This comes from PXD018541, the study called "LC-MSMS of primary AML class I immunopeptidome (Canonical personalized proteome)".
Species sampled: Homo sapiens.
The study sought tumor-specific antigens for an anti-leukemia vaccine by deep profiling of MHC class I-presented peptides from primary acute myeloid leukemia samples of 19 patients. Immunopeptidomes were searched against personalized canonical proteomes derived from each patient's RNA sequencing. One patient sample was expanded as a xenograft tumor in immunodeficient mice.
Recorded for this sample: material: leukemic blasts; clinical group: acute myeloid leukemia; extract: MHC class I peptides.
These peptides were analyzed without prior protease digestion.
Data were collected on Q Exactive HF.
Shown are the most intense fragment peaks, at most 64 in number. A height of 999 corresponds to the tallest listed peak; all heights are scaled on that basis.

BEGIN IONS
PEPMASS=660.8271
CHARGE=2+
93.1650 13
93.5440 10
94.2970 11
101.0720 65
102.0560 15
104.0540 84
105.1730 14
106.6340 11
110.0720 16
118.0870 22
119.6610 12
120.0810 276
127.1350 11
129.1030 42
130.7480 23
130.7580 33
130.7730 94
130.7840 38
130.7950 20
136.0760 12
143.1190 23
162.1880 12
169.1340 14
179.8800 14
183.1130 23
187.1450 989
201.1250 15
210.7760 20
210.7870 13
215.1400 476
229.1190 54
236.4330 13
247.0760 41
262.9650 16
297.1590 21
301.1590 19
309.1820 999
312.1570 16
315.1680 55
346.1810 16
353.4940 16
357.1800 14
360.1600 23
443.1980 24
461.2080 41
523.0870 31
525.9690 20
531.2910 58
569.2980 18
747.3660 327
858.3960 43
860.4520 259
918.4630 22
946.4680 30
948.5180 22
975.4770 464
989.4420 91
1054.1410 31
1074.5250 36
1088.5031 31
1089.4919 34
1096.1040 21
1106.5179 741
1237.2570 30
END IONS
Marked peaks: 118.09: y1; 531.29: y4; 747.37: y6; 860.45: y7; 975.48: y8; 1106.52: y9; 215.14: b2; 346.18: b3; 461.21: b4; 946.47: b8; 1074.53: b9; 229.12: y2-H2O; 357.18: y3-H2O; 1088.50: y9-H2O; 1089.49: y9-NH3; 443.20: b4-H2O; 187.15: a2; 183.11: LS-H2O internal; 201.13: LS internal; 247.08: MD internal; 360.16: LMD internal; 101.07: Imm-Q; 102.06: Imm-E; 104.05: Imm-M
Rank 1: TLMDLSERQEV (prob. 99%)
Modified residues: none
Calculated monoisotopic mass: 1319.6391 Da
Precursor mass error: +0.4 ppm
Matched intensity: 64%
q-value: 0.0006
Taxon: Homo sapiens
Observed mass: 1319.640 Da